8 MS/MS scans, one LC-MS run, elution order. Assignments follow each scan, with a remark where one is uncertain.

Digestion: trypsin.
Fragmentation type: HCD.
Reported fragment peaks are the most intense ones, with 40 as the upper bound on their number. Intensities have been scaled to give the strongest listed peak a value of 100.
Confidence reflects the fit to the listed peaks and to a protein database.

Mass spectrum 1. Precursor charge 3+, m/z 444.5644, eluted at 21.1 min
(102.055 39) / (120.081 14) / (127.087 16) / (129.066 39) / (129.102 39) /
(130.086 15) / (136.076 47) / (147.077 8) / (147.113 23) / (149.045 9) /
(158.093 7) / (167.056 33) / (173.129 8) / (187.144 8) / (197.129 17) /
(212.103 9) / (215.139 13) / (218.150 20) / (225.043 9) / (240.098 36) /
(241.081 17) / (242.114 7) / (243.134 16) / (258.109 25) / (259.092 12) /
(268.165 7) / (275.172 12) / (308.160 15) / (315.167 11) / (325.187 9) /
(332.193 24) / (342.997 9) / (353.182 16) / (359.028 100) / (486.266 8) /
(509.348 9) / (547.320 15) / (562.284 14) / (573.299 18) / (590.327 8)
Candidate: EQIEELSK(carb)NAK (probable, 90%)
Mods: carbamylation on K8
Precursor error: -1.1 ppm
Intensity explained: 39%
Order taken from the database: E1-Q2, I3-L6, S7-K8
Interpreted peaks:
* 102.06 = a1
* 129.10 = y1-H2O
* 130.09 = y1-NH3
* 147.11 = y1
* 218.15 = y2
* 240.10 = b2-H2O
* 241.08 = b2-NH3
* 258.11 = b2
* 315.17 = y3-NH3
* 332.19 = y3
* 353.18 = b3-H2O
* 486.27 = y4-NH3
* 573.30 = y5-NH3
* 590.33 = y5

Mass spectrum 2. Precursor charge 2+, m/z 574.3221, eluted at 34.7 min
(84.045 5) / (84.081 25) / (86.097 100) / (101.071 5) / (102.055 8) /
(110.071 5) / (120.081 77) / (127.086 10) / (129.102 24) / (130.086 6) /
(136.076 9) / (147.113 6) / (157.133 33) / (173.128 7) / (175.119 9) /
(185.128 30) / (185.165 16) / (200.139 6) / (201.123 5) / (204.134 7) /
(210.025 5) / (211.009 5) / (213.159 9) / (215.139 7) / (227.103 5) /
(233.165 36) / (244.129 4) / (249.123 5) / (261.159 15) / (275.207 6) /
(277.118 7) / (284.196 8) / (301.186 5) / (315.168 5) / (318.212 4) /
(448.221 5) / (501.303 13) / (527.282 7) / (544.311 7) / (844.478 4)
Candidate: LFEITPEK(carb)K (uncertain, 60%)
Interpreted peaks:
* 84.05 = imm(E-H2O)
* 84.08 = imm(K-NH3)
* 86.10 = imm(L/I)
* 102.06 = imm(E)
* 120.08 = imm(F)
* 129.10 = y1-H2O
* 130.09 = y1-NH3
* 147.11 = y1
* 215.14 = IT internal
* 227.10 = PE internal
* 233.17 = a2
* 249.12 = FE-CO internal
* 261.16 = b2
* 277.12 = FE internal
* 301.19 = y2-NH3
* 318.21 = y2
* 527.28 = y4-NH3
* 544.31 = y4

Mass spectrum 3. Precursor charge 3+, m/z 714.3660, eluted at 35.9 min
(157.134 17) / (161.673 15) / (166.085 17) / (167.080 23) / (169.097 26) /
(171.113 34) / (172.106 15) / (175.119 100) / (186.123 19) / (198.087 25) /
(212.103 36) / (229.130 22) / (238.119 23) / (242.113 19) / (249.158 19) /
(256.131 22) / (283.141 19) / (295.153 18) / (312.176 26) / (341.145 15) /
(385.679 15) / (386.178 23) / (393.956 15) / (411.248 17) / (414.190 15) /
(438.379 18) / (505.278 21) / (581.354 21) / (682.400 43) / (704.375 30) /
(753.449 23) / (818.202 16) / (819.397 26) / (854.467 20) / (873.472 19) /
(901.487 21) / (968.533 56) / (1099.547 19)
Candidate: GSPASVM(ox)QSAAAVNTATGLVHR (probable, 90%)
Mods: oxidation on M7
Precursor error: +3.1 ppm
Intensity explained: 40%
Order taken from the database: G1-P3, A4-V13, N14-T15, G18-L19
Interpreted peaks:
* 175.12 = y1
* 238.12 = SPA-H2O internal
* 242.11 = b3
* 256.13 = SPA internal
* 295.15 = y2-NH3
* 312.18 = y2
* 411.25 = y3
* 581.35 = y5
* 682.40 = y6
* 753.45 = y7
* 968.53 = y9

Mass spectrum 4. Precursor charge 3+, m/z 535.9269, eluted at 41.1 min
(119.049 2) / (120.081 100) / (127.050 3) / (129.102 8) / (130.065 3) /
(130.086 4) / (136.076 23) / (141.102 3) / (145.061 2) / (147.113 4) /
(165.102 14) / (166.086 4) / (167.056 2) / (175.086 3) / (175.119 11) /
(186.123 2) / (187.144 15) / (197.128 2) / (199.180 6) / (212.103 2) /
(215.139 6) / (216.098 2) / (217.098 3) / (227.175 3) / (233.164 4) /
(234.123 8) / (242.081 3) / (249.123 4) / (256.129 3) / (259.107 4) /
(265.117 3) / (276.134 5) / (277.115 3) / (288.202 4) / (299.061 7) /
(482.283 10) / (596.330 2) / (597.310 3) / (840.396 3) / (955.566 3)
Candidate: FQTLFENEN(deam)GHIR (probable, 90%); FQTLFEN(deam)ENGHIR (outside chance, 5%)
Mods: deamidation on N9
Precursor error: +0.3 ppm
Intensity explained: 55%
Order taken from the database: F1-Q2, T3-E6, N7-E8, G10-H11
Interpreted peaks under the best match:
* 120.08 = imm(F)
* 175.12 = y1
* 187.14 = TL-CO internal
* 197.13 = TL-H2O internal
* 215.14 = TL internal
* 259.11 = b2-NH3
* 276.13 = b2
* 288.20 = y2
* 482.28 = y4
* 597.31 = y5
* 840.40 = y7

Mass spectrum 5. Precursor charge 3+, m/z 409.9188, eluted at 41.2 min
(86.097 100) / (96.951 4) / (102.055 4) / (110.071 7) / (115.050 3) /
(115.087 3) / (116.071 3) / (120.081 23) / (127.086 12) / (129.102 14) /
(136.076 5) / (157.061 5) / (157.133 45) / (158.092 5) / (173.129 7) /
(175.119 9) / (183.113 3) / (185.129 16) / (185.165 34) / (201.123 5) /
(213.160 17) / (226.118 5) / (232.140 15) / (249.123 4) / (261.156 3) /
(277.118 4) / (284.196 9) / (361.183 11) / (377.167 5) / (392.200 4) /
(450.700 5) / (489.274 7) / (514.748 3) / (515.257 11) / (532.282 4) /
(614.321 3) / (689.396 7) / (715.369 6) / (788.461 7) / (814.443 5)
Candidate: no peptide assigned

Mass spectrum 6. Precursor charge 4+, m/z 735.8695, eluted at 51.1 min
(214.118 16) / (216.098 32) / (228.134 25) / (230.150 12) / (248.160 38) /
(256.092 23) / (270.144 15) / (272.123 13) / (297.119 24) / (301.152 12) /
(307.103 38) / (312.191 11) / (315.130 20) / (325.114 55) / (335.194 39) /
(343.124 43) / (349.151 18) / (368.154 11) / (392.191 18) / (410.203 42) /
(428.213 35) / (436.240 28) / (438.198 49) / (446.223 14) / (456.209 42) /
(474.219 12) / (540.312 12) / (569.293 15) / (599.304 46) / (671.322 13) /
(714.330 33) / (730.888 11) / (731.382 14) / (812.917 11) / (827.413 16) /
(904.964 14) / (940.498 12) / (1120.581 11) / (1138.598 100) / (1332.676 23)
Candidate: unknown

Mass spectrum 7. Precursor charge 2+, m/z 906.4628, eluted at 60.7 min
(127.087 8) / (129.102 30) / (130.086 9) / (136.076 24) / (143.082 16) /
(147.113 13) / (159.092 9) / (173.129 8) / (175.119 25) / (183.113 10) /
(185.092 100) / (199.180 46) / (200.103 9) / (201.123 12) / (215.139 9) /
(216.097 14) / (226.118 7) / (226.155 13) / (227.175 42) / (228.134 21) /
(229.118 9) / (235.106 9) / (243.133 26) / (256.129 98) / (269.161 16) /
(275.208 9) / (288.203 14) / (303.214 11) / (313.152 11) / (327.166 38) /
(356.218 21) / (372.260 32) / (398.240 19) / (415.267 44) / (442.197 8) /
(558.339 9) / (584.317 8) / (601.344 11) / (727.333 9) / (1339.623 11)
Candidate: AEPAQSN(deam)AELLEWPKK (uncertain, 45%); AEPAQ(deam)SNAELLEWPKK (outside chance, 25%)
Interpreted peaks under the best match:
* 129.10 = y1-H2O
* 130.09 = y1-NH3
* 147.11 = y1
* 159.09 = imm(W)
* 275.21 = y2
* 372.26 = y3
* 558.34 = y4

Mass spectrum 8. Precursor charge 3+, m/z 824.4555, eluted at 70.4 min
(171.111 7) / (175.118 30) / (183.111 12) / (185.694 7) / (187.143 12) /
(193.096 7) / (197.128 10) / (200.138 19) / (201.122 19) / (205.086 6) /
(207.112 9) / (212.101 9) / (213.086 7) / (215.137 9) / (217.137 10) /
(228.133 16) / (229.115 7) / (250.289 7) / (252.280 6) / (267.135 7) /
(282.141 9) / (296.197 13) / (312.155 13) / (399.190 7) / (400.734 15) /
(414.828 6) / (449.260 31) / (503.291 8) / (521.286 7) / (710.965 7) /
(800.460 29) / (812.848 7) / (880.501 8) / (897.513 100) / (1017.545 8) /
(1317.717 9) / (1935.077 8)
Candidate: LTVLNIADNSISGYLPPSLTNLR (probable, 90%)
Mods: none
Precursor error: +0.6 ppm
Intensity explained: 68%
Order taken from the database: L1-T2, V3-I11, S12-L15, P17-L19, T20-L22
Interpreted peaks:
* 175.12 = y1
* 183.11 = TV-H2O internal
* 187.14 = a2
* 197.13 = b2-H2O
* 200.14 = LN-CO internal
* 201.12 = TV internal
* 215.14 = b2
* 228.13 = LN internal
* 282.14 = PPS internal
* 296.20 = b3-H2O
* 400.73 = y7^2+
* 449.26 = y8^2+
* 503.29 = y4
* 800.46 = y7
* 897.51 = y8
* 1317.72 = y12